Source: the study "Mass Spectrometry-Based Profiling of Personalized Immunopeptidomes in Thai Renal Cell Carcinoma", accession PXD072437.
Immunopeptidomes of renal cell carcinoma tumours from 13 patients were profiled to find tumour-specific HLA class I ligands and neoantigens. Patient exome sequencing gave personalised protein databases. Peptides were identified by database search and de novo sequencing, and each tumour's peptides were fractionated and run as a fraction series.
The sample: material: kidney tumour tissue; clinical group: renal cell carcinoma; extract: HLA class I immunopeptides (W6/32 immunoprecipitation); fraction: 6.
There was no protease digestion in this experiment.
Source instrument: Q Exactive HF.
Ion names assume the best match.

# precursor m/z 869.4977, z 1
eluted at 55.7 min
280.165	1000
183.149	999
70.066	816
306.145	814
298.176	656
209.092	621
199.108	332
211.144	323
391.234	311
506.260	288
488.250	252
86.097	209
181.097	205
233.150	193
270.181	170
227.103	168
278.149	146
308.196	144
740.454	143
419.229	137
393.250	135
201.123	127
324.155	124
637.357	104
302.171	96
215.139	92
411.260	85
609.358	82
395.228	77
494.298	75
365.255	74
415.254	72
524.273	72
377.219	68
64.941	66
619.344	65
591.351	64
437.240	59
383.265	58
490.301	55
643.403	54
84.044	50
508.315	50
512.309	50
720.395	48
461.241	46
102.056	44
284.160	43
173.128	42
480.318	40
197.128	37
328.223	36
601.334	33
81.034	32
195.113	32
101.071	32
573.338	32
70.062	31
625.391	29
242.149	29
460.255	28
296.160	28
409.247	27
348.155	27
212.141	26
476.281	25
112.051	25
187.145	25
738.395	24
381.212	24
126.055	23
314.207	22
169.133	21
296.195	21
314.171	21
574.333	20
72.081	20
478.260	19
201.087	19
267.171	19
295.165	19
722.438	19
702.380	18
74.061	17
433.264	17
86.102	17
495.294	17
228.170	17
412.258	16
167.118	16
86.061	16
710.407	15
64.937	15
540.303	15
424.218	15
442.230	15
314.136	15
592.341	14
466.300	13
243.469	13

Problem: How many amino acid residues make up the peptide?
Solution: Peptide length = 8 residues.

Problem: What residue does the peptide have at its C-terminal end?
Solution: The residue is leucine or isoleucine (L/I).

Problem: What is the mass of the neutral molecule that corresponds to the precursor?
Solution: It is 868.490 Da, since (m/z − 1.00728) × 1 gives that value.

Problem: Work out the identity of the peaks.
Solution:
y2 +TI	233.150
y4 +SL	433.264
y6 +PL	643.403
y7 +P	740.454
b2 +EP	227.103
b3 +P	324.155
b4 +L	437.240
b5 +S	524.273
b6 +L	637.357
y2-H2O	215.139
y3-H2O	328.223
y4-H2O	415.254
y6-H2O	625.391
y7-H2O	722.438
b4-H2O	419.229
b5-H2O	506.260
b6-H2O	619.344
b7-H2O	720.395
a1	102.056
a2	199.108
a3	296.160
a4	409.247
a6	609.358
PLS-H2O internal	280.165
SLT-H2O internal	284.160
LSL-H2O internal	296.195
PLS internal	298.176
SLT internal	302.171
PPL internal	308.196
LSL internal	314.207
PPLS internal	395.228
PLSL internal	411.260
PPLSL internal	508.315
PLSLT internal	512.309
imm P	70.066
imm T	74.061
imm E-H2O	84.044
imm L/I	86.097

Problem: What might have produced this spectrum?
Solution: {"EPPLSLTI": "firm, 99%"}

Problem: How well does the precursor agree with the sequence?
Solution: Theoretical m/z = 869.4979, thus error = -0.2 ppm.